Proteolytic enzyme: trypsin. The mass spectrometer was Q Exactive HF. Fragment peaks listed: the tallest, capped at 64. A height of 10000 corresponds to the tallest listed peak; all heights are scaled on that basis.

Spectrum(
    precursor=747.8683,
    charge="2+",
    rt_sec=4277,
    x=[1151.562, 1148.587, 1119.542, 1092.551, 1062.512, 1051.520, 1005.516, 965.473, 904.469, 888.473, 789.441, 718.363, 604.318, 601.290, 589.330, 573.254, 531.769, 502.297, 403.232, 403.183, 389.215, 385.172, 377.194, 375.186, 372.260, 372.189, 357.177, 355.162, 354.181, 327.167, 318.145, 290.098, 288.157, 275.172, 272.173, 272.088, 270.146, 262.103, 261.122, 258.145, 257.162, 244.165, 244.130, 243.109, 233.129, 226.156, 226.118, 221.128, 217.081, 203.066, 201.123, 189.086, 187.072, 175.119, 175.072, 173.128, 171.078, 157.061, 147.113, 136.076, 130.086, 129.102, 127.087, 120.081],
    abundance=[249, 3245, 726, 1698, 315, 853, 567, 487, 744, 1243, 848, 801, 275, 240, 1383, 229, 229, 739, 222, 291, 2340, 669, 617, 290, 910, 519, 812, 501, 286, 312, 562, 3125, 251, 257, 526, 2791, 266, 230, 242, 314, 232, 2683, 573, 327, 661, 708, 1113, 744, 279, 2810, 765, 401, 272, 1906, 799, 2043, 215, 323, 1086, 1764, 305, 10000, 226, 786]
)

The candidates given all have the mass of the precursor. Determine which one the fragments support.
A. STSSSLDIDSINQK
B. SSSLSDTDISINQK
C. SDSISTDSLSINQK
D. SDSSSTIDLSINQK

C = SDSISTDSLSINQK.

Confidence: high, 99%
Fragment annotation: y1 147.113 | y2 275.172 | y3 389.215 | y4 502.297 | y5 589.330 | y7 789.441 | y8 904.469 | y9 1005.516 | y10 1092.551 | b2 203.066 | b3 290.098 | b4 403.183 | y1-H2O 129.102 | y1-NH3 130.086 | y2-H2O 257.162 | y2-NH3 258.145 | y3-NH3 372.189 | b3-H2O 272.088 | b4-H2O 385.172 | b6-H2O 573.254 | a2 175.072 | a3 262.103 | a4 375.186 | internal-SIS-H2O 270.146 | internal-SIS 288.157